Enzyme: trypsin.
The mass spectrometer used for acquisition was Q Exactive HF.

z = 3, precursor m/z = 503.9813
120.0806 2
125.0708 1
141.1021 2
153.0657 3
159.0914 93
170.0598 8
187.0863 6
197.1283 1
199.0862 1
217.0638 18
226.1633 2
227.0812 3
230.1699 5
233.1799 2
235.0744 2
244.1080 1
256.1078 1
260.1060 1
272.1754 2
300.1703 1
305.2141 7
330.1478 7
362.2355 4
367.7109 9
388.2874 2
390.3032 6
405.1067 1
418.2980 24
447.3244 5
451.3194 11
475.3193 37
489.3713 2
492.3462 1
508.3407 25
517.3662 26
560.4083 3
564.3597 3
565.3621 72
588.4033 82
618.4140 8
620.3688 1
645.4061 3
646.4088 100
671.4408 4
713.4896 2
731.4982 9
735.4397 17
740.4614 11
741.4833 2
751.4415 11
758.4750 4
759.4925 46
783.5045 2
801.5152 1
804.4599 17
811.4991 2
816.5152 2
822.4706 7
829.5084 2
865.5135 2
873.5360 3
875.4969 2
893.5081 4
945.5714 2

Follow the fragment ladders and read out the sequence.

At charge 3+, a precursor m/z of 503.9813 gives a neutral mass of 1508.922 Da.

Reading the y ions from the C-terminus, with water plus a proton (19.018) as the start:
y1 451.3194: +432.3016 = K(+304.21)
y2 508.3407: +57.0213 = G
y3 565.3621: +57.0214 = G
y4 751.4415: +186.0794 = W
Subtracting the last y ion from MH+: 758.49 = a gap (residues unknown)

b-ion series, N-terminus onward, starting at 1.007 (a proton):
b1 418.2980: +417.2907 = L/I with the terminal +304.21
b2 517.3662: +99.0682 = V
b3 646.4088: +129.0426 = E
b4 759.4925: +113.0837 = L/I
b5 945.5714: +186.0789 = W
Delta mass, final b ion to full peptide (MH+ minus water): 546.35 = a gap that fits K(+304.21) + N (order open)

The peptide assignment is (tmtpro)-LVELWGGK(tmtpro), for which the calculated mass is 1508.921 Da. Note that the steps do not separate L from I.

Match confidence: very strong, 99%
What each peak is: 159.0914: imm. W | 226.1633: y1(2+) | 244.1080: int(WG) | 272.1754: int(LW-CO) | 300.1703: int(LW) | 305.2141: intact tag | 367.7109: y4-NH3(2+) | 390.3032: a1 | 418.2980: b1 | 451.3194: y1 | 489.3713: a2 | 508.3407: y2 | 517.3662: b2 | 565.3621: y3 | 618.4140: a3 | 646.4088: b3 | 731.4982: a4 | 741.4833: b4-H2O | 751.4415: y4 | 759.4925: b4 | 945.5714: b5